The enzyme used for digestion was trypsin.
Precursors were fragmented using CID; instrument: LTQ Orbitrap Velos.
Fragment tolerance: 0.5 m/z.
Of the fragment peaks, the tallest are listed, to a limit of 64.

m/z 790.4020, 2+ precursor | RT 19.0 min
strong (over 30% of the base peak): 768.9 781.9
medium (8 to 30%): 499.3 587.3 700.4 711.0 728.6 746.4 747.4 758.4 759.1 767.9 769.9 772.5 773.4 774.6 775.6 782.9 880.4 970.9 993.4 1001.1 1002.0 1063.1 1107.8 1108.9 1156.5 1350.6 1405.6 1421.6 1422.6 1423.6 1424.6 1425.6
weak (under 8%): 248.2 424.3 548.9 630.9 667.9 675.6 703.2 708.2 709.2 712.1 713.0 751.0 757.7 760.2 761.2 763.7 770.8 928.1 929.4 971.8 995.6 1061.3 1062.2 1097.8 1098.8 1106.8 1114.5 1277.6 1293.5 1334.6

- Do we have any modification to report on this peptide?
  Yes - a TMT 6/10/11-plex tag on the N-terminus and N-ethylmaleimide on C5.

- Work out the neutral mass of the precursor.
  Taking the proton mass 1.00728 off the m/z and then multiplying by 2 gives 1578.789 Da.

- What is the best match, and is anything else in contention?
  [TMT6plex]-GHYLC[Nethylmaleimide]SVYGAR 0.99

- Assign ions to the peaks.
  y9 = 1156.5, y8 = 993.4, b3 = 587.3, y7 = 880.4, b10 = 1405.6, b4 = 700.4, y10 = 1293.5, b7 = 1114.5, b2 = 424.3, b8 = 1277.6, b9 = 1334.6

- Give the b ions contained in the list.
  b2, b3, b4, b7, b8, b9 and b10.

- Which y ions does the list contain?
  y7, y8, y9 and y10.

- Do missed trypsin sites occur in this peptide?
  Zero missed sites.